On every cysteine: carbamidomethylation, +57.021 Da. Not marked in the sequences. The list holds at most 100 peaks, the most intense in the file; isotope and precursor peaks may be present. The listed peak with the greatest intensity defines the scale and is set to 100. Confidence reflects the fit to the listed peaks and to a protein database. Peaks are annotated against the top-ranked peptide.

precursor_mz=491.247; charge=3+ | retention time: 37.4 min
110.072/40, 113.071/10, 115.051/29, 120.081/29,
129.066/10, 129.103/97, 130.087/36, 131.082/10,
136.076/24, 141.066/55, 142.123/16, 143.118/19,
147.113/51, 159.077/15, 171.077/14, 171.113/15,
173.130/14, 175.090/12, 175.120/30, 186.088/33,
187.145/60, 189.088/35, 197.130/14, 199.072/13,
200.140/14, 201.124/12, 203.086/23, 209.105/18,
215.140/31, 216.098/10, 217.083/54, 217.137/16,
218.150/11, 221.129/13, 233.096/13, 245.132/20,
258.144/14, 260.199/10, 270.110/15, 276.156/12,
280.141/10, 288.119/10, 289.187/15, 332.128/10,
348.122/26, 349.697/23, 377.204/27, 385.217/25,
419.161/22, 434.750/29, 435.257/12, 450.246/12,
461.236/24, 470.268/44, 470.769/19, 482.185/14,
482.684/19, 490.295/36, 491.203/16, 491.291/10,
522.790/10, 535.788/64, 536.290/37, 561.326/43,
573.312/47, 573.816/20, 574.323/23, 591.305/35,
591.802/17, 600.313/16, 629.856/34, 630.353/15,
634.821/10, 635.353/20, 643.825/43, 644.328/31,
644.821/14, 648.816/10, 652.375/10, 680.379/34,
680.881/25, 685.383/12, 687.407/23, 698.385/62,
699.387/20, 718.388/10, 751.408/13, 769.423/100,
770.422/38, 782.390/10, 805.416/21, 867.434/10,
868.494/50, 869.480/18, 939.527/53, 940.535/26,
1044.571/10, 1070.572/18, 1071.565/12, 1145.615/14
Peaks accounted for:
mz,ion
147.113,y1 +K
276.156,y2 +E
377.204,y3 +T
561.326,y5 +AL
698.385,y6 +H
349.697,y6^2
769.423,y7 +A
385.217,y7^2
868.494,y8 +V
434.750,y8^2
939.527,y9 +A
470.268,y9^2
1070.572,y10 +M
535.788,y10^2
600.313,y11^2 +E
643.825,y12^2 +S
115.051,b2 +GG
186.088,b3 +A
129.103,y1-H2O
130.087,y1-NH3
258.144,y2-H2O
680.379,y6-H2O
751.408,y7-H2O
591.305,y11-H2O^2
634.821,y12-H2O^2
129.066,internal GA
131.082,internal AS-CO
141.066,internal AS-H2O
143.118,internal AV-CO
159.077,internal AS
171.113,internal AV
175.090,internal MA-CO
187.145,internal LT-CO
189.088,internal SE-CO
197.130,internal LT-H2O
199.072,internal SE-H2O
203.086,internal MA
209.105,internal AH
215.140,internal LT
216.098,internal GAS
217.083,internal SE
270.110,internal ASE-H2O
280.141,internal AHA
288.119,internal ASE
332.128,internal EMA
348.122,internal SEM
419.161,internal ASEM
110.072,H immonium
470.769,y9^2 isotope
536.290,y10^2 isotope
591.802,y11-H2O^2 isotope
644.328,y12^2 isotope
699.387,y6 isotope
770.422,y7 isotope
940.535,y9 isotope
Proposed sequence: GGASEMAVAHALTEK (99%)
Mods: none; Formula: C61H102N18O22S; Calculated monoisotopic mass: 1470.7137 Da; Share of listed intensity explained: 68%; Protein match: T-complex protein 1 subunit gamma (CCT3, P49368); Protein positions: 411-425; Organism: Homo sapiens; Neutral mass: 1470.719 Da; Residues whose order the peaks leave open: A11-L12

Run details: Organism: Homo sapiens. The experiment used HCD for fragmentation.